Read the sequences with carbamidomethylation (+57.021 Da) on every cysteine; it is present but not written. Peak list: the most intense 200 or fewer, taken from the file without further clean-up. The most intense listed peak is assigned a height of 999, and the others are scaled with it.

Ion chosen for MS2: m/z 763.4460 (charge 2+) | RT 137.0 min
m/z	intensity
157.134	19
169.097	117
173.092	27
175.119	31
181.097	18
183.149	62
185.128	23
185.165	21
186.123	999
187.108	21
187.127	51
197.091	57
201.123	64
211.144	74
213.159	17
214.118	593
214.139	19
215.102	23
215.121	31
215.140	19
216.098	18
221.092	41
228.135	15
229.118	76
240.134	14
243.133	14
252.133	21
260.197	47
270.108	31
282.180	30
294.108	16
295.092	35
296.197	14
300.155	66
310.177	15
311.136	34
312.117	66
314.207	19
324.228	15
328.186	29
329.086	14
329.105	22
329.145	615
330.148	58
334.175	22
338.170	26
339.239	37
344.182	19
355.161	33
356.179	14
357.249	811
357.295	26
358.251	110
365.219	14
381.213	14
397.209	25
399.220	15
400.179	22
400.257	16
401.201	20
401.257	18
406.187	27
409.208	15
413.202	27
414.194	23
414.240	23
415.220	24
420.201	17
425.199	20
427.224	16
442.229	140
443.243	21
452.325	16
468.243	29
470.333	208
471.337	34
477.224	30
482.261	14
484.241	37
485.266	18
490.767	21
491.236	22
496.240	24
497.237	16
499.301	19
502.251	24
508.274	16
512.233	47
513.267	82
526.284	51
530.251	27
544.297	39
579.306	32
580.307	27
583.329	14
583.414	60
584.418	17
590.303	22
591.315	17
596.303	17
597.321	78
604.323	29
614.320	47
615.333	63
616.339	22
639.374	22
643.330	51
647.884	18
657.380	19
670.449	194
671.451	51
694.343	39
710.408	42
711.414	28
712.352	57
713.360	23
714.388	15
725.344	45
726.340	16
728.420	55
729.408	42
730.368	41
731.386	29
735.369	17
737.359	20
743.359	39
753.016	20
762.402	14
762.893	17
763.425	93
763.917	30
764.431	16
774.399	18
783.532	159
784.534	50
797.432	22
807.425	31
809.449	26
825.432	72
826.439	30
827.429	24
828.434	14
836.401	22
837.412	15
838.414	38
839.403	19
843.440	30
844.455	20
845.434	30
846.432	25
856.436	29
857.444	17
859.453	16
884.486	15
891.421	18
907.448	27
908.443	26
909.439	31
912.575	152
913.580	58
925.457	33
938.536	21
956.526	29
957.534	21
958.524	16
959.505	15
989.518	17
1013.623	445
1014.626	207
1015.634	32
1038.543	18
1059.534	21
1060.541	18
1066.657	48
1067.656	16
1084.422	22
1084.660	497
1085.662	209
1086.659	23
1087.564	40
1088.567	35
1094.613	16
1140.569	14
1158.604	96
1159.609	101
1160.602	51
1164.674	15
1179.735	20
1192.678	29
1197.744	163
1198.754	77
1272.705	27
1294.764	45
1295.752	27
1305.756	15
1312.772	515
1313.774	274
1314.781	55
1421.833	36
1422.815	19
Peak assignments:
157.134,internal-LA-CO
173.092,internal-AT
183.149,internal-LP-CO
185.128,internal-LA
186.123,a2
187.108,internal-VD-CO
187.127,a2 iso1
197.091,b2-NH3
201.123,internal-IS
211.144,internal-LP
214.118,b2
215.102,internal-VD
215.121,b2 iso1
215.140,internal-EI-CO
229.118,internal-DL
243.133,internal-EI
260.197,y2
296.197,internal-ISL-H2O
300.155,internal-DLA
311.136,b3-H2O
312.117,b3-NH3
314.207,internal-ISL
324.228,internal-LLP
328.186,internal-VDL
329.145,b3
330.148,b3 iso1
339.239,y3-H2O
344.182,internal-TEI
357.249,y3
358.251,y3 iso1
399.220,internal-VDLA
401.201,internal-DLAT
415.220,internal-LATE
425.199,b4-NH3
442.229,b4
452.325,y4-H2O
470.333,y4
471.337,y4 iso1
496.240,b5-NH3
513.267,b5
583.414,y5
584.418,y5 iso1
596.303,b6-H2O
647.884,y12-H2O(2+)
670.449,y6
671.451,y6 iso1
725.344,b7-H2O
743.359,b7
783.532,y7
784.534,y7 iso1
856.436,b8
857.444,b8 iso1
912.575,y8
913.580,y8 iso1
925.457,b9-H2O
1013.623,y9
1014.626,y9 iso1
1015.634,y9 iso2
1038.543,b10-H2O
1066.657,y10-H2O
1067.656,y10-H2O iso1
1084.660,y10
1085.662,y10 iso1
1086.659,y10 iso2
1179.735,y11-H2O
1197.744,y11
1198.754,y11 iso1
1294.764,y12-H2O
1295.752,y12-NH3
1312.772,y12
1313.774,y12 iso1
1314.781,y12 iso2
Top hit: NVDLATEISLLPLK
Probability: 99%
Lower-ranked matches: -
Elemental formula: C69H120N16O22
Calculated monoisotopic mass: 1524.8763 Da
Mass error: +0.7 ppm
Cleavages seen: 11 of 13
Protein: Uroporphyrinogen decarboxylase (hemE, O66667)
Species: Aquifex aeolicus
Measured neutral mass: 1524.877 Da
Residues whose order the peaks leave open: N1-V2, L13-K14

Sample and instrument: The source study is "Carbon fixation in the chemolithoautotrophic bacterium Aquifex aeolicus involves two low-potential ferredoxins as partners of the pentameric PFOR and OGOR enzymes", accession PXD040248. The biological material was derived from Aquifex aeolicus. Sample details: strain: VF5; material: cells; medium: SME mineral medium with H2/CO2 and thiosulfate; time: late exponential phase; extract: soluble fraction. Digest: trypsin. MS2 spectra: HCD, acquired on Q Exactive.